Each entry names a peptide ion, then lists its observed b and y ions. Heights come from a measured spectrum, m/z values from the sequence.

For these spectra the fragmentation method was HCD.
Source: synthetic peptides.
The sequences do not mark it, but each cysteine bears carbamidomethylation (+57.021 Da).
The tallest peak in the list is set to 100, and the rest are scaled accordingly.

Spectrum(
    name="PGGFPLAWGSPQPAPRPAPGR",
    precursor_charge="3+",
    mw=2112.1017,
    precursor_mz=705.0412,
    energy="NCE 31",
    peaks={155.08: (6, "b(2)"), 175.12: (2, "y(1)"), 212.10: (16, "b(3)"), 329.19: (1, "y(3)"), 359.17: (19, "b(4)"), 456.22: (3, "b(5)"), 459.77: (3, "y(9)^2"), 497.28: (3, "y(5)"), 569.31: (4, "b(6)"), 572.32: (9, "y(11)^2"), 615.84: (5, "y(12)^2"), 640.35: (5, "b(7)"), 644.35: (37, "y(13)^2"), 737.39: (46, "y(14)^2"), 772.91: (38, "y(15)^2"), 826.42: (2, "b(8)"), 829.45: (11, "y(16)^2"), 877.98: (100, "y(17)^2"), 951.51: (2, "y(18)^2"), 970.48: (1, "b(10)"), 980.02: (5, "y(19)^2"), 1008.53: (8, "y(20)^2")}
)

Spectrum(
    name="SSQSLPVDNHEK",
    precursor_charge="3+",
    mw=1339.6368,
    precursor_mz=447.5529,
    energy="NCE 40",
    peaks={147.11: (23, "y(1)"), 175.07: (39, "b(2)"), 264.13: (3, "y(4)^2"), 276.16: (16, "y(2)"), 303.13: (17, "b(3)"), 321.65: (3, "y(5)^2"), 390.16: (13, "b(4)"), 413.21: (52, "y(3)"), 419.71: (100, "y(7)^2"), 503.25: (3, "b(5)"), 527.26: (46, "y(4)"), 642.28: (92, "y(5)"), 741.35: (61, "y(6)"), 838.41: (98, "y(7)"), 951.49: (6, "y(8)"), 1038.52: (3, "y(9)")}
)

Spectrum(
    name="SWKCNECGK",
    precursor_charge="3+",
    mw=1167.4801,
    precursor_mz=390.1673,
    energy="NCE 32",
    peaks={147.11: (100, "y(1)"), 204.13: (26, "y(2)"), 274.12: (11, "b(2)"), 364.16: (39, "y(3)"), 448.19: (24, "y(7)^2"), 493.21: (13, "y(4)"), 562.24: (5, "b(4)"), 607.25: (19, "y(5)"), 767.28: (41, "y(6)"), 895.38: (6, "y(7)")}
)

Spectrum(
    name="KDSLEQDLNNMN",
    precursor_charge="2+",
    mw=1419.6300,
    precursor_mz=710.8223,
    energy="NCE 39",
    peaks={133.06: (100, "y(1)"), 244.13: (24, "b(2)"), 264.10: (13, "y(2)"), 331.16: (10, "b(3)"), 444.25: (11, "b(4)"), 573.29: (15, "b(5)"), 701.35: (19, "b(6)"), 816.37: (40, "b(7)"), 929.46: (14, "b(8)"), 1157.54: (10, "b(10)")}
)

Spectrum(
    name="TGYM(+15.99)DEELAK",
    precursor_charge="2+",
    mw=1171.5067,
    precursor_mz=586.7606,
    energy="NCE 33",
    peaks={147.11: (55, "y(1)"), 159.08: (44, "b(2)"), 218.15: (44, "y(2)"), 322.14: (25, "b(3)"), 331.23: (19, "y(3)"), 426.19: (12, "y(7)^2"), 460.28: (19, "y(4)"), 507.73: (55, "y(8)^2"), 589.32: (24, "y(5)"), 704.35: (79, "y(6)"), 851.38: (100, "y(7)"), 1014.44: (20, "y(8)"), 1071.47: (25, "y(9)")}
)

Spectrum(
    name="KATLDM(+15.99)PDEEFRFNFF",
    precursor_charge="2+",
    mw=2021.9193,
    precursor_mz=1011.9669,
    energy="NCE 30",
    peaks={166.09: (9, "y(1)"), 200.14: (19, "b(2)"), 301.19: (18, "b(3)"), 313.15: (10, "y(2)"), 414.27: (24, "b(4)"), 529.30: (81, "b(5)"), 674.30: (6, "y(10)^2"), 676.33: (28, "b(6)"), 725.34: (6, "b(12)^2"), 730.37: (15, "y(5)"), 798.87: (5, "b(13)^2"), 855.89: (20, "b(14)^2"), 877.44: (39, "y(6)"), 888.41: (17, "b(8)"), 929.43: (25, "b(15)^2"), 1006.48: (20, "y(7)"), 1135.52: (38, "y(8)"), 1250.55: (6, "y(9)"), 1347.60: (100, "y(10)"), 1494.64: (12, "y(11)")}
)

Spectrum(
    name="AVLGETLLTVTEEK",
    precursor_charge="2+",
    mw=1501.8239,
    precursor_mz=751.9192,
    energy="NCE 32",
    peaks={147.11: (48, "y(1)"), 171.11: (100, "b(2)"), 284.20: (27, "b(3)"), 506.25: (59, "y(4)"), 605.31: (26, "y(5)"), 706.36: (71, "y(6)"), 819.45: (88, "y(7)"), 932.53: (52, "y(8)"), 1033.58: (65, "y(9)"), 1162.62: (23, "y(10)"), 1219.64: (69, "y(11)"), 1332.73: (40, "y(12)")}
)

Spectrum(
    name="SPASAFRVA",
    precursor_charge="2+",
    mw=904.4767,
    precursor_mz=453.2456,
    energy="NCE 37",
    peaks={185.09: (34, "b(2)"), 189.12: (1, "y(2)"), 256.13: (12, "b(3)"), 343.16: (2, "b(4)"), 345.22: (4, "y(3)"), 359.19: (1, "b(7)^2"), 409.73: (5, "y(8)^2"), 492.29: (16, "y(4)"), 563.33: (24, "y(5)"), 650.36: (91, "y(6)"), 721.40: (100, "y(7)"), 818.45: (5, "y(8)")}
)

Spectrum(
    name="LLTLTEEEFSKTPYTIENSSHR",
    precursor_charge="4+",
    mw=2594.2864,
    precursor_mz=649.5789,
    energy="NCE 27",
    peaks={175.12: (7, "y(1)"), 227.18: (56, "b(2)"), 300.65: (3, "y(5)^2"), 328.22: (14, "b(3)"), 365.17: (5, "y(6)^2"), 399.21: (6, "y(3)"), 421.71: (6, "y(7)^2"), 472.23: (7, "y(8)^2"), 486.24: (9, "y(4)"), 556.28: (3, "y(14)^3"), 600.28: (21, "y(5)"), 602.29: (18, "y(10)^2"), 642.31: (7, "y(16)^3"), 652.82: (7, "y(11)^2"), 685.32: (11, "y(17)^3"), 716.86: (4, "y(12)^2"), 719.00: (55, "y(18)^3"), 729.33: (27, "y(6)"), 756.70: (26, "y(19)^3"), 760.38: (11, "y(13)^2"), 790.38: (100, "y(20)^3"), 828.07: (16, "y(21)^3"), 833.91: (15, "y(14)^2"), 842.41: (11, "y(7)"), 898.43: (11, "y(15)^2"), 943.46: (9, "y(8)"), 962.96: (12, "y(16)^2"), 1027.48: (9, "y(17)^2"), 1055.53: (20, "b(18)^2"), 1078.00: (22, "y(18)^2"), 1203.58: (5, "y(10)")}
)

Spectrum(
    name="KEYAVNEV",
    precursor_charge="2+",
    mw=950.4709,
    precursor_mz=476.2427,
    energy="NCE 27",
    peaks={118.09: (58, "y(1)"), 247.13: (8, "y(2)"), 258.14: (11, "b(2)"), 353.18: (5, "b(6)^2"), 361.17: (18, "y(3)"), 417.70: (14, "b(7)^2"), 421.21: (17, "b(3)"), 492.25: (56, "b(4)"), 591.31: (100, "b(5)"), 705.36: (83, "b(6)"), 834.40: (89, "b(7)")}
)